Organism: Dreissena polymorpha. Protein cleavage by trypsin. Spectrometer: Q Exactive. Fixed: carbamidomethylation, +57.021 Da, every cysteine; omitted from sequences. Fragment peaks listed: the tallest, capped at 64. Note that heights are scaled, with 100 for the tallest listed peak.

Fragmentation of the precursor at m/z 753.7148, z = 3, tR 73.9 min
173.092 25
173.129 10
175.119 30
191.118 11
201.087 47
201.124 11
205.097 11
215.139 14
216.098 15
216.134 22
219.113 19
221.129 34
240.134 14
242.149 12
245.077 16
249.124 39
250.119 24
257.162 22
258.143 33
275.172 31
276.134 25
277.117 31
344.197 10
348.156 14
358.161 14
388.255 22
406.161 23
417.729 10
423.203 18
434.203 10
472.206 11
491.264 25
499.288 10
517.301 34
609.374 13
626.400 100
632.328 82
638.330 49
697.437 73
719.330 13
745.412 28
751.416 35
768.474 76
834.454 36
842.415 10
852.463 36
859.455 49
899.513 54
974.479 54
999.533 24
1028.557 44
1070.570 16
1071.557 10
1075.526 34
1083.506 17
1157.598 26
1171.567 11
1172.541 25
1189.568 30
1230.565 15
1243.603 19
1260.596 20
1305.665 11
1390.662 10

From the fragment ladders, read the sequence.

For precursor m/z 753.7148 and charge 3+: neutral mass 2258.123 Da.

The y ions, taken from the C-terminus, build up from water plus a proton (19.018):
y2 275.172: +256.154 = a gap, perhaps K + Q
y3 388.255: +113.083 = L/I
y4 517.301: +129.046 = E
y5 632.328: +115.027 = D
y6 745.412: +113.084 = L/I
y7 859.455: +114.043 = N
y8 974.479: +115.024 = D
y9 1075.526: +101.047 = T
y10 1189.568: +114.042 = N
y11 1260.596: +71.028 = A
From: last y ion; to: whole peptide (MH+); difference: 998.53 = an unresolved gap

b ions read from the N-terminal end; the starting point is a proton (1.007):
b2 216.134: +215.127 = a gap, perhaps K + S
b ion 491.264: +275.130 = a gap, perhaps F + Q, or K + M(+15.99)
b ion 638.330: +147.066 = F
b ion 751.416: +113.086 = L/I
b ion 852.463: +101.047 = T
b ion 999.533: +147.070 = F
b ion 1070.570: +71.037 = A

From these steps alone: [215.127][275.130]FLTFANTDNLDEL[256.154]. Any L could be I.

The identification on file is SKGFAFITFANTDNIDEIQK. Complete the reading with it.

SK accounts for the 215.127 gap (calc. 215.127).
GFA accounts for the 275.130 gap (calc. 275.127).
QK accounts for the 256.154 gap (calc. 256.154).
Whole peptide: calculated 2258.122 Da, measured 2258.123.

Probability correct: 99%
Interpreted peaks:
191.118,internal FA-CO
205.097,internal GF
215.139,internal IT
216.098,internal NT
216.134,b2
219.113,internal FA
221.129,internal TF-CO
242.149,internal IQ
245.077,internal DE
249.124,internal TF
257.162,y2-H2O
258.143,y2-NH3
275.172,y2
276.134,internal GFA
358.161,internal IDE
388.255,y3
417.729,b8-H2O(2+)
423.203,internal GFAF
434.203,internal TFAN
472.206,internal NIDE
491.264,b5
499.288,y4-H2O
517.301,y4
632.328,y5
638.330,b6
745.412,y6
751.416,b7
834.454,b8-H2O
852.463,b8
859.455,y7
974.479,y8
999.533,b9
1070.570,b10
1075.526,y9
1171.567,y10-H2O
1172.541,y10-NH3
1189.568,y10
1260.596,y11
1390.662,y12-NH3